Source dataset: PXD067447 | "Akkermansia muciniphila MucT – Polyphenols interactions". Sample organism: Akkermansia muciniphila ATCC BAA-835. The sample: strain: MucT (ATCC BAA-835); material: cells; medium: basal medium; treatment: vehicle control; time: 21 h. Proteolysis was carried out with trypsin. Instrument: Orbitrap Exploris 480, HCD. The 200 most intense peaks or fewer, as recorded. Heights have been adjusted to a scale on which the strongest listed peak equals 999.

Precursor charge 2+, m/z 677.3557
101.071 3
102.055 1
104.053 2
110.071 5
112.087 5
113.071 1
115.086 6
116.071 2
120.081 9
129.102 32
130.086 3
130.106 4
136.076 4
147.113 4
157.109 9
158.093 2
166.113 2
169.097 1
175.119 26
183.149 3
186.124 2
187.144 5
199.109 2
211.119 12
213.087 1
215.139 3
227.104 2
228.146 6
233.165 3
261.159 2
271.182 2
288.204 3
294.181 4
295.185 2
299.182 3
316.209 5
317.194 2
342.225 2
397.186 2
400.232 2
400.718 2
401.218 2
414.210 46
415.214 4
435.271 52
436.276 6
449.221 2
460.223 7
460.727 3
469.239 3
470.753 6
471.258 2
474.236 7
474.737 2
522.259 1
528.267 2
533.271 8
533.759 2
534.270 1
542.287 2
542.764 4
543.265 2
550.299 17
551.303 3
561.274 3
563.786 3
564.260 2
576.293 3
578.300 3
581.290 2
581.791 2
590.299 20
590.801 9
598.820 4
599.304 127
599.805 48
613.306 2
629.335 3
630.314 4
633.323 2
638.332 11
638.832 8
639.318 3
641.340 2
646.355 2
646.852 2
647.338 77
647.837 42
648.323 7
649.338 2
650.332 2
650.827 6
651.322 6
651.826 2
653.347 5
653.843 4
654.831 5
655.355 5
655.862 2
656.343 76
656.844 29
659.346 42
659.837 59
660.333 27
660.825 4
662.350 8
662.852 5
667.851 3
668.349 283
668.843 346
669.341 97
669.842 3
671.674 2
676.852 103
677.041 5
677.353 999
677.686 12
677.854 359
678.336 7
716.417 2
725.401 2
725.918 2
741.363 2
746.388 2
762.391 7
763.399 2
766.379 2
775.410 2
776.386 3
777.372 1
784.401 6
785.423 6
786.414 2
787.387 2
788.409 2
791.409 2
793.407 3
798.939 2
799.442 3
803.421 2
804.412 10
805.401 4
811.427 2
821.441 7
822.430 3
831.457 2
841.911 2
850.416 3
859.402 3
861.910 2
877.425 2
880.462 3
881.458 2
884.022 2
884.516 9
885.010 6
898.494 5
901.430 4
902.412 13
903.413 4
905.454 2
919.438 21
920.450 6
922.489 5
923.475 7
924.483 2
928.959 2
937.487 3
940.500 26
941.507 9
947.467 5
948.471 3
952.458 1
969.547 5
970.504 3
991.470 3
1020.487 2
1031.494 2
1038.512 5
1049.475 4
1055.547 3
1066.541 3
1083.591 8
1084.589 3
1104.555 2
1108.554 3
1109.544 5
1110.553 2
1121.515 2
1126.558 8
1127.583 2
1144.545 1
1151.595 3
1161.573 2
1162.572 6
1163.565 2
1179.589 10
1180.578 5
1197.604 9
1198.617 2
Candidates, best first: {"ARADFSRDFLR": "confident"}
Taxon: Akkermansia muciniphila
Fragment annotation:
prec++ 677.353
prec++ isotope 677.854
prec-NH3++ 668.843
prec-H2O++ 668.349
prec-NH3++ isotope 669.341
y(3) 435.271
b(4) 414.210
y(7) 940.500
y(1) 175.119
b(8) 919.438
b(10)++ 590.299
y(4) 550.299
b(8)-NH3 902.412
b(2)-NH3 211.119
b(7) 804.412
b(10) 1179.589
imm(F) 120.081
b(10)++ isotope 590.801
y(1)-H2O 157.109
y(7) isotope 941.507
y(9) 1126.558
y(4)-NH3 533.271
y(7)-NH3 923.475
b(8)++ 460.223
y(3) isotope 436.276
b(10)-NH3 1162.572
b(2) 228.146
y(7)++ 470.753
y(7)-H2O 922.489
imm(R-NH3) 112.087
y(9)-NH3 1109.544
b(8)-H2O 901.430
b(9)-NH3 1049.475
b(4) isotope 415.214
b(8)-NH3 isotope 903.413
y(2) 288.204
b(5) 561.274
y(9)++ 563.786
int. FL-CO 233.165
a(10) 1151.595
y(4) isotope 551.303
b(8)++ isotope 460.727
y(9)-H2O 1108.554
b(3) 299.182
prec-NH3++ 2nd isotope 669.842
b(4)-NH3 397.186
b(9)++ 533.759
y(9)-NH3 isotope 1110.553
y(7)-NH3 isotope 924.483
b(10)-H2O 1161.573
y(10)-NH3++ 633.323
y(1)-NH3 158.093
b(10)-H2O++ 581.290
b(7)-NH3 787.387
b(10)-H2O++ isotope 581.791
int. FL 261.159
y(8)++ 528.267
y(7)++ isotope 471.258
y(4)-NH3 isotope 534.270